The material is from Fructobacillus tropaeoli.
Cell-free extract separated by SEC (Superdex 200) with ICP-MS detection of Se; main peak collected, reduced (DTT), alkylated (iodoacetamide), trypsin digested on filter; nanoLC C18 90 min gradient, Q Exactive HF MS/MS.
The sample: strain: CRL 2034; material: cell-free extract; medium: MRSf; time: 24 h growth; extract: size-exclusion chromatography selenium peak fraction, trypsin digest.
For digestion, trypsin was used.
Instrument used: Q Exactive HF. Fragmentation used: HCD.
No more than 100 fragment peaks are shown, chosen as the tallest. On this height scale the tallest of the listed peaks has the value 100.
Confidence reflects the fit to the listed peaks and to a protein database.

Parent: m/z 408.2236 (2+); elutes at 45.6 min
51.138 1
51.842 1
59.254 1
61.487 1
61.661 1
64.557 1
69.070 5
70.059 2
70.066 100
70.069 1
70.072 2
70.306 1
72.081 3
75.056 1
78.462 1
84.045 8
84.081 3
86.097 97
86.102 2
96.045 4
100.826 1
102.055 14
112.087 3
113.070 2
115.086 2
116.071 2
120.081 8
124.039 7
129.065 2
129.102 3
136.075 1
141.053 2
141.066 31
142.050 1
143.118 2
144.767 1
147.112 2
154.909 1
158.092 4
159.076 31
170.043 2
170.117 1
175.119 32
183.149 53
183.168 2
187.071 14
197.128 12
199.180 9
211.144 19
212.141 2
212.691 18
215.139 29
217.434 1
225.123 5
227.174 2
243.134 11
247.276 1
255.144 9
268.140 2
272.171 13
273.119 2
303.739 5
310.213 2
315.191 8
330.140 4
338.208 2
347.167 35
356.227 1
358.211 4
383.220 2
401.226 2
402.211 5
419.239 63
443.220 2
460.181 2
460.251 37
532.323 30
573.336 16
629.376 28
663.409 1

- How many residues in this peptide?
  Peptide length = 7 residues.

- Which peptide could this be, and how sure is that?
  GEPIFPR
Confidence in the match: 0.99

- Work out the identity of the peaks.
    70.07 imm(P)
  86.10 imm(L/I)
  419.24 y3
  183.15 PI-CO internal
  175.12 y1
  159.08 a2
  532.32 y4
  629.38 y5
  211.14 PI internal
  102.06 imm(E)
  187.07 b2
  272.17 y2
  255.14 y2-NH3
  84.05 imm(E-H2O)
  315.19 y5++
  120.08 imm(F)
  402.21 y3-NH3
  158.09 y1-NH3
  358.21 PIF internal
  112.09 imm(R-NH3)
  401.23 y3-H2O

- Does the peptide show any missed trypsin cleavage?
  No.

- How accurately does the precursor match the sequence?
  Error in ppm: -1.3 (calculated m/z 408.2241).